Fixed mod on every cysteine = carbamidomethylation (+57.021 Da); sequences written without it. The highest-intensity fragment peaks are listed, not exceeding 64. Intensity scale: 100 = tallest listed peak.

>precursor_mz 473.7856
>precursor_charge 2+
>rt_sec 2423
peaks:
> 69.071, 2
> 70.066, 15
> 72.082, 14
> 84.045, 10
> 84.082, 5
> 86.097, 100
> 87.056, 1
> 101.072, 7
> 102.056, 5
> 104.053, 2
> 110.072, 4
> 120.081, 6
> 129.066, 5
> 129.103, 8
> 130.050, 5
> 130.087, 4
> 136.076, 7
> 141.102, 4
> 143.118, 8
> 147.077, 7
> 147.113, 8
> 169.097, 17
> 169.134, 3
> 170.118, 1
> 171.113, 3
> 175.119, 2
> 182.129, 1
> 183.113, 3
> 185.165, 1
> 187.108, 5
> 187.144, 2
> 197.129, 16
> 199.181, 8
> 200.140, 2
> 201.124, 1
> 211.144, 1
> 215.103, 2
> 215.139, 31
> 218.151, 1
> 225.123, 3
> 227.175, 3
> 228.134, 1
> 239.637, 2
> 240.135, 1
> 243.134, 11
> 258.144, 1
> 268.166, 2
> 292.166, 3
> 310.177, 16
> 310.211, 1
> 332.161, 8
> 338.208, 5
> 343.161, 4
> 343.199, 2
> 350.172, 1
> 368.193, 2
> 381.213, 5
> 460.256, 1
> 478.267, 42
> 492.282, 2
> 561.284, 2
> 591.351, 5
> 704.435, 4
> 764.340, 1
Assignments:
imm(P): 70.066
imm(E-18): 84.045
imm(K-17): 84.082
imm(L/I): 86.097
a1: 102.056
y1-18: 129.103
y1-17: 130.087
imm(Y): 136.076
internal PA-28: 141.102
y1: 147.113
internal PA: 169.097
internal IL-28: 199.181
internal IP: 211.144
a2: 215.139
b2-18: 225.123
internal IL: 227.175
y4^2: 239.637
b2: 243.134
y2-18: 292.166
y2: 310.177
internal PAY: 332.161
b3-18: 338.208
y3: 381.213
y4-18: 460.256
y4: 478.267
y5: 591.351
y6: 704.435
Shortlist: {"EILIPAYK": 0.99}
Molecular formula: C46H75N9O12 | Error: +3.3 ppm | Backbone bonds with an ion: 6 of 7 | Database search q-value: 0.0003 | Precursor neutral mass: 945.557 Da | Residues the ladder does not order: E1-I2

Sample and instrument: The runs appear to be proteomic (1 µg total) injections of what may be sand samples, possibly extracted with acetic acid. They fall into two groups (e1 and e2) with three runs each. Proteolytic enzyme: trypsin. Fragmented using HCD.